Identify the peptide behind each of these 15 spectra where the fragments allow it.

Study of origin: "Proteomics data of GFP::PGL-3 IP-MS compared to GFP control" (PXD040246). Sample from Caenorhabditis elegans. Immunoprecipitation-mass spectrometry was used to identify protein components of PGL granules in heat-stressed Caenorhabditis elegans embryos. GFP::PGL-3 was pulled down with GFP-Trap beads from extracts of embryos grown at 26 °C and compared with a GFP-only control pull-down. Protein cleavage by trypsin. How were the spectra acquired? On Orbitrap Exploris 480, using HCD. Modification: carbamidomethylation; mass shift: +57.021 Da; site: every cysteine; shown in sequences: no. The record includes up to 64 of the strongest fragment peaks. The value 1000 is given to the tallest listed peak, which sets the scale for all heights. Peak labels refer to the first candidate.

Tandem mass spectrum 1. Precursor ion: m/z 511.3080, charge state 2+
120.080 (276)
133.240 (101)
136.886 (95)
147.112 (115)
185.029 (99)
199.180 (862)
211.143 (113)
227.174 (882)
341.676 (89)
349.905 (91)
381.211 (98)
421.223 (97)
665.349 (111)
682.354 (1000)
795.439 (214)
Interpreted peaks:
  147.112 y1 +K
  381.211 y3 +FS
  682.354 y6 +PGF
  341.676 y6++
  795.439 y7 +I
  227.174 b2 +IL
  199.180 a2
  211.143 internal IP
  120.080 immonium F
Best hit: ILIPGFFSK [0.80]

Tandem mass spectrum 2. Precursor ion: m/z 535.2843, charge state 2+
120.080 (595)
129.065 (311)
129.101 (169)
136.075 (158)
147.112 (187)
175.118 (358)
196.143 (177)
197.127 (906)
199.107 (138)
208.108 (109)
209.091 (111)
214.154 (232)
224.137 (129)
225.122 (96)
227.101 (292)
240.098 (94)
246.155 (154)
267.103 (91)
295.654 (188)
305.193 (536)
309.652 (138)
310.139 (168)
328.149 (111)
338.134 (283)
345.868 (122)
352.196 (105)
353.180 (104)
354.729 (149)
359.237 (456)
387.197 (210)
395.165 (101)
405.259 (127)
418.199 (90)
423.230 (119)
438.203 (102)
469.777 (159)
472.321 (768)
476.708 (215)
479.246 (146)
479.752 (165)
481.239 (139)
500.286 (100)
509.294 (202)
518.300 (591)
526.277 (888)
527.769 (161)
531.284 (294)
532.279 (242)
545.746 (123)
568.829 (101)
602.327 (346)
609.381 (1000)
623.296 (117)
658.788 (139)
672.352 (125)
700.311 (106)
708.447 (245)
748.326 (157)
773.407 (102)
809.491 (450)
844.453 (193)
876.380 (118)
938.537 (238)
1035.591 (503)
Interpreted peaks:
  175.118 y1 +R
  418.199 y3 +NE
  531.284 y4 +L
  602.327 y5 +A
  844.453 y7 +EL
  208.108 b2-H2O
  209.091 b2-NH3
  338.134 b3-NH3
  526.277 precursor-H2O++
Best hit: QPELALNER [0.80]

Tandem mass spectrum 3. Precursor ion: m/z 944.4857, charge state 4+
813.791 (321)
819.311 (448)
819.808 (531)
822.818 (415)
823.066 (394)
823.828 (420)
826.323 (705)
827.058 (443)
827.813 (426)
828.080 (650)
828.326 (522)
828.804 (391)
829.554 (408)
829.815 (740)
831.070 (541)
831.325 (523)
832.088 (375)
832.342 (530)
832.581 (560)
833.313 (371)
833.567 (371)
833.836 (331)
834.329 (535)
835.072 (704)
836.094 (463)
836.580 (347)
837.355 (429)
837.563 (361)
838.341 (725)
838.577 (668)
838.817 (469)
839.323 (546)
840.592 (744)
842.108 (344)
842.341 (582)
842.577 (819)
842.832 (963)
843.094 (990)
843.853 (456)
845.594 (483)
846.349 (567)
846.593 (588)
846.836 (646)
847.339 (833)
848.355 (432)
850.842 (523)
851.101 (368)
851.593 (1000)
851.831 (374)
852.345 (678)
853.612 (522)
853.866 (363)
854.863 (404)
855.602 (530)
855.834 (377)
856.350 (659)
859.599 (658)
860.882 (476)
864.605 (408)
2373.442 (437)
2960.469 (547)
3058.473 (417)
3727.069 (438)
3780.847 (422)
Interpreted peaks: no assignments
Best hit: no confident match

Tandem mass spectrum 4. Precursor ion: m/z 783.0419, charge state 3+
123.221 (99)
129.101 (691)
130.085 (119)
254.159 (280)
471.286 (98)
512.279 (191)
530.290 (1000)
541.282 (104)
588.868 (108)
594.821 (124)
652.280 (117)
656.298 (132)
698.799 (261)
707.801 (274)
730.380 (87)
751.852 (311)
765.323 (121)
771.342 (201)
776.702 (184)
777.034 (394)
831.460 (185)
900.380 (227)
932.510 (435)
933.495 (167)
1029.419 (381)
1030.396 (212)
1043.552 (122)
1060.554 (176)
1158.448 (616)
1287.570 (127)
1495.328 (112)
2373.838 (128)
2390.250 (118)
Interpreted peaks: no assignments
Best hit: none found

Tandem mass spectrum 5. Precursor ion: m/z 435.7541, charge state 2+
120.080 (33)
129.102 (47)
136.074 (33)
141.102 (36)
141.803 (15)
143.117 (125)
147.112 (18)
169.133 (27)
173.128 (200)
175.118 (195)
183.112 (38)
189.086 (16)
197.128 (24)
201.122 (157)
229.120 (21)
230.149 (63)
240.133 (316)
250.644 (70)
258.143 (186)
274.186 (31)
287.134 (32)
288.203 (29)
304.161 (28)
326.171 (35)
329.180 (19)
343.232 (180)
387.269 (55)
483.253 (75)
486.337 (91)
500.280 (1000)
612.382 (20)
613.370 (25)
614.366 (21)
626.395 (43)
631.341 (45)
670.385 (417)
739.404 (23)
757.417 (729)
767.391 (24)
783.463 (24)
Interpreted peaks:
  175.118 y1 +R
  304.161 y2 +E
  500.280 y4 +PV
  250.644 y4++
  613.370 y5 +I
  670.385 y6 +G
  757.417 y7 +S
  201.122 b2 +IS
  258.143 b3 +G
  287.134 y2-NH3
  483.253 y4-NH3
  739.404 y7-H2O
  183.112 b2-H2O
  240.133 b3-H2O
  173.128 a2
  230.149 a3
  169.133 internal PV-CO
  197.128 internal PV
  326.171 internal PVE
Best hit: ISGIPVER [0.95]

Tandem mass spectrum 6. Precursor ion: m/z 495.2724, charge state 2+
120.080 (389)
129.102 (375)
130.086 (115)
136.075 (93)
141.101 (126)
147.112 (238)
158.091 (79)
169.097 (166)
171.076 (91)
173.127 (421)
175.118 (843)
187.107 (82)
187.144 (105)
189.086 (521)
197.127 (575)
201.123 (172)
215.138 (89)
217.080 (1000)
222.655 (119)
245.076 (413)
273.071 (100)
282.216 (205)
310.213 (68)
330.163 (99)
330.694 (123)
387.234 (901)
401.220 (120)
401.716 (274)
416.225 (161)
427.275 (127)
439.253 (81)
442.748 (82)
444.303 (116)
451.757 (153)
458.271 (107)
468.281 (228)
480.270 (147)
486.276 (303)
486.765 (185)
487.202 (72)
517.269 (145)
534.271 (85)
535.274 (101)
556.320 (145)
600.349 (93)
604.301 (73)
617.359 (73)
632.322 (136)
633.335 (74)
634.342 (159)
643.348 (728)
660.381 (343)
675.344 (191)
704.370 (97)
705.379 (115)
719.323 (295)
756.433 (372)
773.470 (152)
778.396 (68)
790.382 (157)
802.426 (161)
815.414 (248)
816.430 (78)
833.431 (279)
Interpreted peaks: no assignments
Best hit: no confident match

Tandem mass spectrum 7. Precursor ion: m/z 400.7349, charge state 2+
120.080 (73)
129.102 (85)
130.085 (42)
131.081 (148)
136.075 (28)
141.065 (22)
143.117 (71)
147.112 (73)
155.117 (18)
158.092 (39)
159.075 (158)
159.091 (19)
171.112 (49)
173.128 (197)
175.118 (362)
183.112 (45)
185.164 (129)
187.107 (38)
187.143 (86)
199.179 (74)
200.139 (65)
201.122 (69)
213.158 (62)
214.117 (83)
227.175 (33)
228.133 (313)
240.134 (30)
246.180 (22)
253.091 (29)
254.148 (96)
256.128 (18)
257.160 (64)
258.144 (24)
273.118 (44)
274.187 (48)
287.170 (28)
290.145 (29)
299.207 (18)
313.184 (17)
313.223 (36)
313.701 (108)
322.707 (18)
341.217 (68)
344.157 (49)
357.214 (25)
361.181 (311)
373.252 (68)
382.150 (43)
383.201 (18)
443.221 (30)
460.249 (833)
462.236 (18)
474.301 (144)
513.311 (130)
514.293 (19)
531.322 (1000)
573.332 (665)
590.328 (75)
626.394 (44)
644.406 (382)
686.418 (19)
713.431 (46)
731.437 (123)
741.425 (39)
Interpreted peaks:
  175.118 y1 +R
  290.145 y2 +D
  361.181 y3 +A
  460.249 y4 +V
  573.332 y5 +I
  287.170 y5++
  686.418 y6 +I
  228.133 b3 +GGI
  341.217 b4 +I
  158.092 y1-NH3
  273.118 y2-NH3
  344.157 y3-NH3
  443.221 y4-NH3
  200.139 a3
  313.223 a4
Best hit: GGIIVADR [0.95]

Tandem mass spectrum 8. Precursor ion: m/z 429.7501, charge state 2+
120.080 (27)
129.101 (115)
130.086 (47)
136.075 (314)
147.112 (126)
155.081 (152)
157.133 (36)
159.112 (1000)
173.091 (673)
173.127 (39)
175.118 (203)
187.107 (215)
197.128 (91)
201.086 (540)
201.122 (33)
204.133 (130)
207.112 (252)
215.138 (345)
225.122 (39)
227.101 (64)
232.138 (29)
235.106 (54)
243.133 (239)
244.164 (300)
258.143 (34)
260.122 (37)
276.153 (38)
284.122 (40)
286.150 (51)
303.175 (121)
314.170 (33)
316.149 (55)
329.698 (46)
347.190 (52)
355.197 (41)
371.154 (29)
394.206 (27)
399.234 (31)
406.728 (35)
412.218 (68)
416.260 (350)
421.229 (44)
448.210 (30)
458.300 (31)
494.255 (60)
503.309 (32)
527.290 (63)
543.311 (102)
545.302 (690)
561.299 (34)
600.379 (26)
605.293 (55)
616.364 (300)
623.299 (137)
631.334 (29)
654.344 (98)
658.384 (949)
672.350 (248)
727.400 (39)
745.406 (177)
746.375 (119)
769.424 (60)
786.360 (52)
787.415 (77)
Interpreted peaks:
  147.112 y1 +K
  244.164 y2 +P
  458.300 y4 +TL
  616.364 y6 +SA
  745.406 y7 +E
  243.133 b2 +IE
  129.101 y1-H2O
  130.086 y1-NH3
  727.400 y7-H2O
  225.122 b2-H2O
  215.138 a2
Best hit: IESATLPK [0.65]

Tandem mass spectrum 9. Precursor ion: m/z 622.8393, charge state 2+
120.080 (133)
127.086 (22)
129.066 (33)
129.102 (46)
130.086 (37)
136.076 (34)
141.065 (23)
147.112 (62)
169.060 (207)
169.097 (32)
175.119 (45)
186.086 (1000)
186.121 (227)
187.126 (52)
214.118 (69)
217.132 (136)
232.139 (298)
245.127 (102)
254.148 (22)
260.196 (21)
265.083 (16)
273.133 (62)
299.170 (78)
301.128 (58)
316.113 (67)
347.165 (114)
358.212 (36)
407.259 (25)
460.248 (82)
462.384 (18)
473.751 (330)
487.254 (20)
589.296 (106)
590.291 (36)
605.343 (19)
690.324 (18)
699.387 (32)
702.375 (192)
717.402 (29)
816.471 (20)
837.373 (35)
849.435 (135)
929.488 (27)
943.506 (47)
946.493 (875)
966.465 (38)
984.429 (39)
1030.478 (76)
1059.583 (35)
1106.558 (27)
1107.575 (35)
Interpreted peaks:
  147.112 y1 +K
  946.493 y8
  473.751 y8++
  1059.583 y9 +L
  186.086 b2 +NA
  299.170 b3 +L
  129.102 y1-H2O
  130.086 y1-NH3
  169.060 b2-NH3
Best hit: NALKSAENNRK [0.30]

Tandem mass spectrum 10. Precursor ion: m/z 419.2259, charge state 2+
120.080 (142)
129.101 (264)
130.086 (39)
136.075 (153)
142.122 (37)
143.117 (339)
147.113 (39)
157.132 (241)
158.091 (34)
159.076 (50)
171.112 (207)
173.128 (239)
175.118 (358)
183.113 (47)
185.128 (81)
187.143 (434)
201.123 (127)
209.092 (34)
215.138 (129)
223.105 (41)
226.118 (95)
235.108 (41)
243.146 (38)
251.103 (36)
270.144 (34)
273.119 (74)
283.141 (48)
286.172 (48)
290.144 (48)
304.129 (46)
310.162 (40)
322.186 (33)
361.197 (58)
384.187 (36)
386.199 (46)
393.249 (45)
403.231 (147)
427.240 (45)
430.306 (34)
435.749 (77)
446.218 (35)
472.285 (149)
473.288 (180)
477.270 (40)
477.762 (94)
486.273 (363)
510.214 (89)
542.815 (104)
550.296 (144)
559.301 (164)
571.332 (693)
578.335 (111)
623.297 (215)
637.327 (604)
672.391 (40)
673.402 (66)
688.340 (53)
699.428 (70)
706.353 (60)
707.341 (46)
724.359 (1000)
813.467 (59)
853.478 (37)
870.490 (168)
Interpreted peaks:
  175.118 y1 +R
  290.144 y2 +D
  403.231 y3 +L
  550.296 y4 +F
  637.327 y5 +S
  724.359 y6 +S
  201.123 b2 +IS
  158.091 y1-NH3
  273.119 y2-NH3
  386.199 y3-NH3
  310.162 y5-H2O++
  706.353 y6-H2O
  183.113 b2-H2O
  270.144 b3-H2O
  173.128 a2
  120.080 immonium F
Best hit: ISSFLDR [0.99]

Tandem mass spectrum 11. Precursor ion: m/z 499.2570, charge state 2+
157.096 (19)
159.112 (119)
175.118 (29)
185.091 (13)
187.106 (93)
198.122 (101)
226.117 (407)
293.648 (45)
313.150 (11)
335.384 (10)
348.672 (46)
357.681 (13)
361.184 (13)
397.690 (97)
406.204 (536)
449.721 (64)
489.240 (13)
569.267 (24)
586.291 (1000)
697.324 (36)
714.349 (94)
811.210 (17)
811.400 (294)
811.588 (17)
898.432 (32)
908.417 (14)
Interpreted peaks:
  175.118 y1 +R
  489.240 y4 +DAQ
  586.291 y5 +P
  293.648 y5++
  185.091 b2 +PS
  569.267 y5-NH3
  157.096 a2
Best hit: PSINPDAQR [0.55]

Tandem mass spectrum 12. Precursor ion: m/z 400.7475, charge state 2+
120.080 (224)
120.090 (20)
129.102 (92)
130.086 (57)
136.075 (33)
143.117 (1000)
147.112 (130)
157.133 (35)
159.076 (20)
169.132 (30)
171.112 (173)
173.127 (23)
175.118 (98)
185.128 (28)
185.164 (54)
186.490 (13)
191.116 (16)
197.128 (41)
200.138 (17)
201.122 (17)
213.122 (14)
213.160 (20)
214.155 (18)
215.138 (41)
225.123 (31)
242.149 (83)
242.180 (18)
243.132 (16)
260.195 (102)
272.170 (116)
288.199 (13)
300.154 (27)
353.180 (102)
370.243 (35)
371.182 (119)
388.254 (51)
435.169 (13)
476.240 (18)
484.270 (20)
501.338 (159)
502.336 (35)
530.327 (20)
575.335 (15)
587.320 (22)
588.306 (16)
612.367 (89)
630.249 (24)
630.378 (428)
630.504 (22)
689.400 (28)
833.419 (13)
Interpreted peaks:
  147.112 y1 +K
  260.195 y2 +I
  388.254 y3 +Q
  501.338 y4 +L
  630.378 y5 +E
  171.112 b2 +GL
  300.154 b3 +E
  129.102 y1-H2O
  130.086 y1-NH3
  370.243 y3-H2O
  612.367 y5-H2O
  143.117 a2
  214.155 internal LQ-CO
  215.138 internal LE-CO
  225.123 internal LE-H2O
  242.149 internal LQ
  243.132 internal LE
  484.270 internal LELQ
Best hit: GLELQIK [0.80]

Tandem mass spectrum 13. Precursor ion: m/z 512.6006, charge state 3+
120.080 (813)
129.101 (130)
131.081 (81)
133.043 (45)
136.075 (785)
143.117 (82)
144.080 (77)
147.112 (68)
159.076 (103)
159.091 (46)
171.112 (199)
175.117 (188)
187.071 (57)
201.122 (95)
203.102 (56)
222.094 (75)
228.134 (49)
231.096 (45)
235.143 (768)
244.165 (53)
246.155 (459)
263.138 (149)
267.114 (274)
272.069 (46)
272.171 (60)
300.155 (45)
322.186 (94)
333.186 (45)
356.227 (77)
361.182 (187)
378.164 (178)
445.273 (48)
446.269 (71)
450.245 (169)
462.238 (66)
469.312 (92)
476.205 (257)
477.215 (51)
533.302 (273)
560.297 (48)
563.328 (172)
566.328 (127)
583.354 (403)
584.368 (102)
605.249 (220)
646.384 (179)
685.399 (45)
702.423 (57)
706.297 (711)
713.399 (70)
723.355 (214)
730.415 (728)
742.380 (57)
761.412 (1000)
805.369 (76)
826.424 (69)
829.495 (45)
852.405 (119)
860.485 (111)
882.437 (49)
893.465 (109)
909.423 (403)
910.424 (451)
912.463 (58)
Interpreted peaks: no assignments
Best hit: no peptide assigned

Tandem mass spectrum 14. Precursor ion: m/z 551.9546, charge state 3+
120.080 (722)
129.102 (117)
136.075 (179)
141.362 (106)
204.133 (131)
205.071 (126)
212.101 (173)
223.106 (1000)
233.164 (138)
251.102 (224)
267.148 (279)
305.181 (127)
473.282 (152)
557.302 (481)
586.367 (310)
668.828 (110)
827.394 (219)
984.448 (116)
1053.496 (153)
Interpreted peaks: no assignments
Best hit: no confident match

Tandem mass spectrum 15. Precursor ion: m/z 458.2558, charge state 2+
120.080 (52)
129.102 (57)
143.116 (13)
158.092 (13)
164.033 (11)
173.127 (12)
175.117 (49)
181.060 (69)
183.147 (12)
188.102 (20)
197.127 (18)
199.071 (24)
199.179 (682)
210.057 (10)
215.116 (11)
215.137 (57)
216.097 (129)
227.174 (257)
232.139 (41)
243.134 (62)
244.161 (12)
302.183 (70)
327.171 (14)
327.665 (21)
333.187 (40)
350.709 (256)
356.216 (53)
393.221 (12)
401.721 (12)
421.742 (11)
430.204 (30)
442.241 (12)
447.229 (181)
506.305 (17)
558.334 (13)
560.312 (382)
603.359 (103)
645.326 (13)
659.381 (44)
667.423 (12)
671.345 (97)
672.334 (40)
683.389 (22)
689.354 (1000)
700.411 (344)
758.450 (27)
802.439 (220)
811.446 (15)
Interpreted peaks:
  175.117 y1 +R
  393.221 y3 +FA
  506.305 y4 +L
  603.359 y5 +P
  302.183 y5++
  700.411 y6 +P
  350.709 y6++
  216.097 b2 +SQ
  158.092 y1-NH3
  683.389 y6-NH3
  811.446 y7-NH3
  199.071 b2-NH3
  188.102 a2
  120.080 immonium F
Best hit: SQPPLFAR [0.90]